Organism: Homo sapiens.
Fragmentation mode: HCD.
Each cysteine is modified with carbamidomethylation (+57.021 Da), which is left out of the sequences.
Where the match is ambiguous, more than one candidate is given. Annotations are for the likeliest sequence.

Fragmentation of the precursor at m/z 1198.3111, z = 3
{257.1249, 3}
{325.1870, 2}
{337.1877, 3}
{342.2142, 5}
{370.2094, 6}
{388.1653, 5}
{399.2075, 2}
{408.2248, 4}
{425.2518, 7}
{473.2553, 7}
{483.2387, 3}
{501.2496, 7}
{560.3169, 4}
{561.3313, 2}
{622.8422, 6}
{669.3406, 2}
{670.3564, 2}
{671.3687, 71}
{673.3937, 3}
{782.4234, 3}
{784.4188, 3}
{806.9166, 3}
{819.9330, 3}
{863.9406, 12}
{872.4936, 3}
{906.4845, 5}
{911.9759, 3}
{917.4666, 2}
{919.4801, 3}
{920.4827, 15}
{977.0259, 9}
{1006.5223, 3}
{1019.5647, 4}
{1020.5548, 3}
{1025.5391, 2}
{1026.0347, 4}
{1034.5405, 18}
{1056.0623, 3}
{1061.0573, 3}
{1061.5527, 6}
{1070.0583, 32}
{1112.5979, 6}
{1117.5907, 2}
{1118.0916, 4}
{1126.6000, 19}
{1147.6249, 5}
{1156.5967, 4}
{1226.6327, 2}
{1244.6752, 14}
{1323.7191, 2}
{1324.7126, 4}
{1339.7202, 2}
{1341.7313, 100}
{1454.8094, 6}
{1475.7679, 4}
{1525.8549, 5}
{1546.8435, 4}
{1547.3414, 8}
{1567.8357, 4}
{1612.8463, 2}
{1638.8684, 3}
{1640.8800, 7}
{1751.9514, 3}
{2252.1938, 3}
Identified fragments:
342.2142,a5
370.2094,b5
473.2553,a6
483.2387,b6-H2O
501.2496,b6
560.3169,y5
622.8422,y12 2+
669.3406,b8
671.3687,y13 2+
782.4234,b9
806.9166,b16 2+
863.9406,b17 2+
872.4936,y8
911.9759,b18-NH3 2+
919.4801,b10
920.4827,b18 2+
977.0259,b19 2+
1019.5647,y9
1025.5391,b20-H2O 2+
1026.0347,b20-NH3 2+
1034.5405,b20 2+
1061.0573,b21-H2O 2+
1061.5527,b21-NH3 2+
1070.0583,b21 2+
1117.5907,b22-H2O 2+
1118.0916,b22-NH3 2+
1126.6000,b22 2+
1147.6249,y11
1244.6752,y12
1323.7191,y13-H2O
1324.7126,y13-NH3
1341.7313,y13
1454.8094,y14
1475.7679,b15
1525.8549,y15
1546.8435,y29 2+
1547.3414,y29 2+ 13C
1638.8684,y31-H2O 2+
1640.8800,y16
2252.1938,b22
Possible sequences:
#1 AGIGAMPALHTLNLDHNLIDALPPGAFAQLGQLSR - 0.99
Modifications: none; Monoisotopic mass: 3591.8984 Da; Mass error: +3.6 ppm; Matched intensity: 84%; Bonds covered: 18 of 34; Neutral mass: 3591.911 Da; Order not shown by the fragments: A1-A5, P7-A8, T11-D15, G25-A26, A28-L30, G31-R35